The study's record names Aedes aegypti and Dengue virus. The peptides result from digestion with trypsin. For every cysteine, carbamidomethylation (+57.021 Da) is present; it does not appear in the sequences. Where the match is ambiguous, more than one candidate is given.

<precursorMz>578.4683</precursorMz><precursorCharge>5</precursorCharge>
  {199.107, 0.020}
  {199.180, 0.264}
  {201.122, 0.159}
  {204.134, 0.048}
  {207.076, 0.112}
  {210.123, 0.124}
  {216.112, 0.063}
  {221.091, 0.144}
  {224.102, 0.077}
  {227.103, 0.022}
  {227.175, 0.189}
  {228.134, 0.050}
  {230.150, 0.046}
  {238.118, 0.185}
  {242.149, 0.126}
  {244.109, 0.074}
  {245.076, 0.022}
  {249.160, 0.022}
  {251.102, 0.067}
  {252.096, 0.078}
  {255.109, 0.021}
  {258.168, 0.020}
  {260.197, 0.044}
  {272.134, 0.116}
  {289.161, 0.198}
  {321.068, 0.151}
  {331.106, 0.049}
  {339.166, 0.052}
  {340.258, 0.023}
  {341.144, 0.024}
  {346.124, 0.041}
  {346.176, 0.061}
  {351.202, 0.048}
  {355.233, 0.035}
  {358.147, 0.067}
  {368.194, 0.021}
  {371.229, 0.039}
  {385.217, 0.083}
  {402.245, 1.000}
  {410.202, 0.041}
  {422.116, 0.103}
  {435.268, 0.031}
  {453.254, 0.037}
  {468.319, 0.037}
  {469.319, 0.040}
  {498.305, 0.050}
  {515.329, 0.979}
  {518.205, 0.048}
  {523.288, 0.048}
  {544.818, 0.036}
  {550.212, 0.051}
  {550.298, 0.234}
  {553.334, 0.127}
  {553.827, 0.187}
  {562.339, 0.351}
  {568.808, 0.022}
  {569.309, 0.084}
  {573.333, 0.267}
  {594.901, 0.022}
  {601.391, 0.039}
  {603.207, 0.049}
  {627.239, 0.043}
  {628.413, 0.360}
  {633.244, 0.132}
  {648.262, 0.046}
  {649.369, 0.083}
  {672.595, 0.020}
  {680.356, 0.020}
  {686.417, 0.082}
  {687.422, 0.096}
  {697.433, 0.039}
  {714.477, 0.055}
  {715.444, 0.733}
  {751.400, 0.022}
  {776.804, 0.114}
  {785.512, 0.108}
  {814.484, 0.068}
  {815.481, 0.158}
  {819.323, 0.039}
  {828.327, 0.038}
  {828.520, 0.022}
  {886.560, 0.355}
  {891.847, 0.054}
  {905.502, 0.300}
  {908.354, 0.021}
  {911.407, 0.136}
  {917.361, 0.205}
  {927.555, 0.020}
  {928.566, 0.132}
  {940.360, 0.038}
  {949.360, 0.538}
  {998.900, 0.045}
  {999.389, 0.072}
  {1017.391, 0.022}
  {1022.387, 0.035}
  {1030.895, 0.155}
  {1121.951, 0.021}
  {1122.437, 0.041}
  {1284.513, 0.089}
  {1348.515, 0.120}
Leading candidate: CCTKPESERM[Oxidation]PCTEDYLSLILNR (near certain)
Mass error: +2.7 ppm; Cleavages seen: 13 of 22; Protein's organism: Bos taurus; Precursor neutral mass: 2887.305 Da
Peak identities: 402.245 (y3+); 515.329 (y4+); 715.444 (y6+); 949.360 (b15++); 628.413 (y5+); 199.180 (int LI-CO); 289.161 (y2+); 227.175 (int LI); 201.122 (int LS); 1030.895 (b16++); 321.068 (b2+); 633.244 (b15+++); 272.134 (y2-NH3+); 776.804 (b12++); 422.116 (b3+); 385.217 (y3-NH3+); 891.847 (b14++); 550.212 (b4+); 228.134 (int LN); 498.305 (y4-NH3+); 603.207 (int PCTED); 518.205 (b12+++); 230.150 (int TK); 648.262 (b10++); 1122.437 (b18-NH3++); 346.124 (int ESE); 697.433 (y6-H2O+); 940.360 (b15-H2O++); 1022.387 (b16-NH3++); 340.258 (int LIL); 227.103 (int PE); 594.901 (b14+++); 245.076 (int ED); 1121.951 (b18-H2O++); 258.168 (y4++); 199.107 (int PE-CO)